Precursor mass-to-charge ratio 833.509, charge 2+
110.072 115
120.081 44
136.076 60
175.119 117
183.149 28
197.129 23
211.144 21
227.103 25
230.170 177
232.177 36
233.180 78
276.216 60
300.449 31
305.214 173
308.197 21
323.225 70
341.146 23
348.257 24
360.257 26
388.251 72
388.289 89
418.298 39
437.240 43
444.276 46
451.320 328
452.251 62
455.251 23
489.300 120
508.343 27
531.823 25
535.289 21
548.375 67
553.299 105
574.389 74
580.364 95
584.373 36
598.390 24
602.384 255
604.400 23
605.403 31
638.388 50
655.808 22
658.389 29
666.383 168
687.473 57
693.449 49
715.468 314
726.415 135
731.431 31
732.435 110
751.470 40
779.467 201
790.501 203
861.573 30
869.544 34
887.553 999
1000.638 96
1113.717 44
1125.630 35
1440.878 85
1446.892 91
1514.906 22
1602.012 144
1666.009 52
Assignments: {"183.149": "int LP-CO", "211.144": "int LP", "305.214": "whole tag", "308.197": "int LPP", "437.240": "int PPLE", "444.276": "y5++", "451.320": "y1", "452.251": "b1", "489.300": "b2-CH4SO", "535.289": "b2-H2O", "553.299": "b2", "580.364": "y2", "602.384": "b3-CH4SO", "638.388": "a3", "666.383": "b3", "693.449": "y3", "715.468": "b4-CH4SO", "751.470": "a4", "779.467": "b4", "790.501": "y4", "869.544": "y5-H2O", "887.553": "y5", "1000.638": "y6", "1113.717": "y7", "1666.009": "precursor"}
Rank 1: (+304.21)-M(+15.99)TILPPLEK(+304.21) (prob. 0.99)
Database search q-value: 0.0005
Measured neutral mass: 1665.003 Da
Order not fixed by the main ion series: none

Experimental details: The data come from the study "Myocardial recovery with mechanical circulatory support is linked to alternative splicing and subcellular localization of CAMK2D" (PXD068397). Sample from Homo sapiens. For digestion, trypsin was used. Mass spectrometer used: Q Exactive HF-X. The peak lists were processed by MaxQuant, which moves fragments of known charge to their 1+ m/z.